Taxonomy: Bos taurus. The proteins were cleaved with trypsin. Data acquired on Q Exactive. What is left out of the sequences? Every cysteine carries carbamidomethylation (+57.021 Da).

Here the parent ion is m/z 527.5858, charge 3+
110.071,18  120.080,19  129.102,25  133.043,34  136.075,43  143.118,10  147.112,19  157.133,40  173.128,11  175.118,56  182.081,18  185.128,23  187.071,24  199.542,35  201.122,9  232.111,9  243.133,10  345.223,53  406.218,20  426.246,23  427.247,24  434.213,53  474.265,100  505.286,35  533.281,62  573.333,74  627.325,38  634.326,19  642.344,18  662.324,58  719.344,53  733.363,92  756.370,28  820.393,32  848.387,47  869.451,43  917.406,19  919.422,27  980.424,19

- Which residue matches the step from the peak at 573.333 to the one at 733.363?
  The separation is 160.030, consistent with cysteine (C) with carbamidomethylation at residue mass 160.031.

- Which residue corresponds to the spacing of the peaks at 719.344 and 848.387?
  Observed difference: 129.043. Matching residue: glutamate (E). Residue mass: 129.043.

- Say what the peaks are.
  175.118 is y1; 345.223 is y3; 474.265 is y4; 573.333 is y5; 733.363 is y6; 919.422 is y8; 434.213 is b3; 533.281 is b4; 662.324 is b5; 719.344 is b6; 848.387 is b7; 406.218 is a3; 505.286 is a4; 634.326 is a5; 820.393 is a7; 187.071 is internal EG; 133.043 is C(cam) immonium; 136.075 is Y immonium

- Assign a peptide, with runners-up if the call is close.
  RNYVEGECVEGLR, 0.99

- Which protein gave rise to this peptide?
  MHC class 1 (HD1, Q30289), residues 181 to 193 (shared; other genes: 1).

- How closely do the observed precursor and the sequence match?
  Theoretical m/z = 527.5877, thus error = -3.6 ppm.